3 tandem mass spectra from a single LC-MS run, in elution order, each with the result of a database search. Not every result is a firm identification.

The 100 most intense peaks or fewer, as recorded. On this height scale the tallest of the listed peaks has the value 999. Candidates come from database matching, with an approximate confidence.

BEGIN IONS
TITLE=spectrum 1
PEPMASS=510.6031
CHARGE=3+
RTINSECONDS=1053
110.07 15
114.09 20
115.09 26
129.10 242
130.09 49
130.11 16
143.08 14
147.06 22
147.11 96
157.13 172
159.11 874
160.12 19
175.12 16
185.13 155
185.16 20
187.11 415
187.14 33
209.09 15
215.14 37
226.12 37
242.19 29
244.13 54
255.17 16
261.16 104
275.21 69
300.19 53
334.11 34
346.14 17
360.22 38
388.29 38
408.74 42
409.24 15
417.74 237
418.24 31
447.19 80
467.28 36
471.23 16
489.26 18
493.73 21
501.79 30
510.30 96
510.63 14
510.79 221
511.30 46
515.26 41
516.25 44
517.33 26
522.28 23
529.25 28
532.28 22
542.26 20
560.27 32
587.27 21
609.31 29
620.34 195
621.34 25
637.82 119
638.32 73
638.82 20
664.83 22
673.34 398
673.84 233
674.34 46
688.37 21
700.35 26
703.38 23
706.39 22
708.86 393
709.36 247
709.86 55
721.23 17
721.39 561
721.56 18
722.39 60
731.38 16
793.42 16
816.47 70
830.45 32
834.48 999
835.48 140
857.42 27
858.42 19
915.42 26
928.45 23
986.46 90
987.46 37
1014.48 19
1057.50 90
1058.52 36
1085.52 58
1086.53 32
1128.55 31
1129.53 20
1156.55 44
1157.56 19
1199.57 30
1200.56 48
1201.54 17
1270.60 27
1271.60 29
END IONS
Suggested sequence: IAAGC[+71.0371]GRPLMEVNK
Reliability: fairly confident
Mods: propionamide on C5
Chemical formula: C64H112N20O19S2
Matched intensity: 31%
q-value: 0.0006
Source protein: Signal recognition particle protein (ffh, B2UPS9)
Position in protein: 400-413
Organism: Akkermansia muciniphila
Order taken from the database: G6-R7, P8-M10
Fragment annotation:
* 129.10 = y1-H2O
* 130.09 = y1-NH3
* 130.11 = y1-H2O isotope
* 147.11 = y1
* 157.13 = a2
* 185.13 = b2
* 244.13 = y2-NH3
* 261.16 = y2
* 360.22 = y3
* 489.26 = y4
* 522.28 = y9^2+
* 609.31 = y10^2+
* 637.82 = y11^2+
* 638.32 = y11^2+ isotope
* 664.83 = y12-NH3^2+
* 673.34 = y12^2+
* 673.84 = y12^2+ isotope
* 674.34 = y12^2+ 2nd isotope
* 700.35 = b7
* 708.86 = y13^2+
* 709.36 = y13^2+ isotope
* 709.86 = y13^2+ 2nd isotope
* 830.45 = y7

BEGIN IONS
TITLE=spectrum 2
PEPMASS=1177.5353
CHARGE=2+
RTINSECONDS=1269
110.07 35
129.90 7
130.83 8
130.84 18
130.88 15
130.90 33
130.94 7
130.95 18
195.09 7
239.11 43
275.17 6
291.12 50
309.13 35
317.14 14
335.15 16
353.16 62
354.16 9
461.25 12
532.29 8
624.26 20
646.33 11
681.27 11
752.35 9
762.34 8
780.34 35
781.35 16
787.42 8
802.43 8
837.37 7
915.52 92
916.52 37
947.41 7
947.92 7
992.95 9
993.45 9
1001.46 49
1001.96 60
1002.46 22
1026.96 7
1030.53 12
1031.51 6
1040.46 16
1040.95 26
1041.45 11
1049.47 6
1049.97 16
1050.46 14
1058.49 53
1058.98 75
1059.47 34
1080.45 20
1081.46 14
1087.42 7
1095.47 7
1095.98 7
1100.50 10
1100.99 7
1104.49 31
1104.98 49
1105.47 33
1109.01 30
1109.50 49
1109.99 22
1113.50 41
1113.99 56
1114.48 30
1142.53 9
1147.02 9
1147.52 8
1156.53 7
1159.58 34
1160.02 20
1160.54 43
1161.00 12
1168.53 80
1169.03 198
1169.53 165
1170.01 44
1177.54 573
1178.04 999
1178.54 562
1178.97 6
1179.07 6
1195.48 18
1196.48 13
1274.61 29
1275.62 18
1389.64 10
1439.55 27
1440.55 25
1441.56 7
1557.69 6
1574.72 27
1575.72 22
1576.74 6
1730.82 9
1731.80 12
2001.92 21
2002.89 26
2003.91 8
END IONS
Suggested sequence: HTNPC[+71.0371]GVGQDDEDLRNAWQK
Reliability: fairly confident
Mods: propionamide on C5
Chemical formula: C97H148N32O35S
Matched intensity: 85%
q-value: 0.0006
Source protein: Bifunctional purine biosynthesis protein PurH (purH, B2URE6)
Position in protein: 270-289
Organism: Akkermansia muciniphila
Order taken from the database: P4-C5
Fragment annotation:
* 110.07 = immonium H
* 239.11 = b2
* 275.17 = y2
* 335.15 = b3-H2O
* 353.16 = b3
* 354.16 = b3 isotope
* 461.25 = y3
* 532.29 = y4
* 624.26 = b5
* 646.33 = y5
* 681.27 = b6
* 752.35 = a7
* 762.34 = b7-H2O
* 780.34 = b7
* 781.35 = b7 isotope
* 802.43 = y6
* 837.37 = b8
* 915.52 = y7
* 916.52 = y7 isotope
* 947.41 = b17^2+
* 947.92 = b17^2+ isotope
* 992.95 = y17-NH3^2+
* 993.45 = y17-NH3^2+ isotope
* 1001.46 = y17^2+
* 1001.96 = y17^2+ isotope
* 1002.46 = y17^2+ 2nd isotope
* 1030.53 = y8
* 1040.46 = b18^2+
* 1040.95 = b18^2+ isotope
* 1041.45 = b18^2+ 2nd isotope
* 1049.47 = y18-H2O^2+
* 1049.97 = y18-NH3^2+
* 1058.49 = y18^2+
* 1058.98 = y18^2+ isotope
* 1080.45 = b10
* 1081.46 = b10 isotope
* 1095.47 = b19-H2O^2+
* 1095.98 = b19-H2O^2+ isotope
* 1100.50 = y19-NH3^2+
* 1100.99 = y19-NH3^2+ isotope
* 1104.49 = b19^2+
* 1104.98 = b19^2+ isotope
* 1109.01 = y19^2+
* 1109.50 = y19^2+ isotope
* 1159.58 = y9
* 1168.53 = prec-H2O^2+
* 1169.03 = prec-NH3^2+
* 1169.53 = prec-NH3^2+ isotope
* 1177.54 = prec^2+
* 1178.04 = prec^2+ isotope
* 1178.54 = prec^2+ 2nd isotope
* 1195.48 = b11
* 1196.48 = b11 isotope
* 1274.61 = y10
* 1275.62 = y10 isotope
* 1389.64 = y11
* 1439.55 = b13
* 1440.55 = b13 isotope
* 1441.56 = b13 2nd isotope
* 1557.69 = y13-NH3
* 1574.72 = y13
* 1575.72 = y13 isotope
* 1730.82 = y15
* 2001.92 = y17

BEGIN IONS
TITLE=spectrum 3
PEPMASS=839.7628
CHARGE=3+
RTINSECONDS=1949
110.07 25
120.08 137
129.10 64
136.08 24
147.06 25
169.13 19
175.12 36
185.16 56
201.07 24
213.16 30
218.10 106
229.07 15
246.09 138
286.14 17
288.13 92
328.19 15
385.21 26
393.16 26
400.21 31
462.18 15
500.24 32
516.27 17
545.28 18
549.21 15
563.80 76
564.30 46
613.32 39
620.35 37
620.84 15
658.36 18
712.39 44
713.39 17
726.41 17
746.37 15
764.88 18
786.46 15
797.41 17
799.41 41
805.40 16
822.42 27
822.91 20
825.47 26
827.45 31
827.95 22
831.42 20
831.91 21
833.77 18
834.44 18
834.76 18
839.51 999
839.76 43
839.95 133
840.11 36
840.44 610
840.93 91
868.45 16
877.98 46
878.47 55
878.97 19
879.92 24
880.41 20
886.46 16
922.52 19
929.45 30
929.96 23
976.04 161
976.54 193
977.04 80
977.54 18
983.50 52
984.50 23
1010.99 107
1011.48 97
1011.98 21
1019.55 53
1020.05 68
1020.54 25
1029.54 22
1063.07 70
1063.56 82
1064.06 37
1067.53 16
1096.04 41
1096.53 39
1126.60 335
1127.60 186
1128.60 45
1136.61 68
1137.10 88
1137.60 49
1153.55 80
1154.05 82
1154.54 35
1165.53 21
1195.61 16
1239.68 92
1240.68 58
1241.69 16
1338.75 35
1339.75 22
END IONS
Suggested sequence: AC[+71.0371]FSSPVTSDLVLPGGEKLAGGGQR
Reliability: leaning
Fragment annotation:
* 120.08 = immonium F
* 175.12 = y1
* 185.16 = LV-CO internal
* 213.16 = LV internal
* 218.10 = a2
* 246.09 = b2
* 328.19 = DLV internal
* 385.21 = SPVT internal
* 393.16 = b3
* 462.18 = b4-H2O
* 500.24 = PVTSD internal
* 545.28 = y6
* 549.21 = b5-H2O
* 563.80 = y12^2+
* 564.30 = y12^2+ isotope
* 613.32 = PVTSDL internal
* 620.35 = y13^2+
* 620.84 = y13^2+ isotope
* 658.36 = y7
* 726.41 = y15^2+
* 786.46 = y8
* 827.45 = y17^2+
* 827.95 = y17^2+ isotope
* 839.76 = prec^3+
* 877.98 = y18^2+
* 878.47 = y18^2+ isotope
* 878.97 = y18^2+ 2nd isotope
* 976.04 = y20^2+
* 976.54 = y20^2+ isotope
* 977.04 = y20^2+ 2nd isotope
* 977.54 = y20^2+ 3rd isotope
* 1019.55 = y21^2+
* 1020.05 = y21^2+ isotope
* 1020.54 = y21^2+ 2nd isotope
* 1029.54 = y11
* 1063.07 = y22^2+
* 1126.60 = y12
* 1127.60 = y12 isotope
* 1128.60 = y12 2nd isotope
* 1136.61 = y23^2+
* 1239.68 = y13
* 1240.68 = y13 isotope
* 1241.69 = y13 2nd isotope
* 1338.75 = y14
* 1339.75 = y14 isotope

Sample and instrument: Derived from Akkermansia muciniphila ATCC BAA-835. Digestion protease: trypsin. The instrument was Orbitrap Exploris 480, and the fragmentation method was HCD.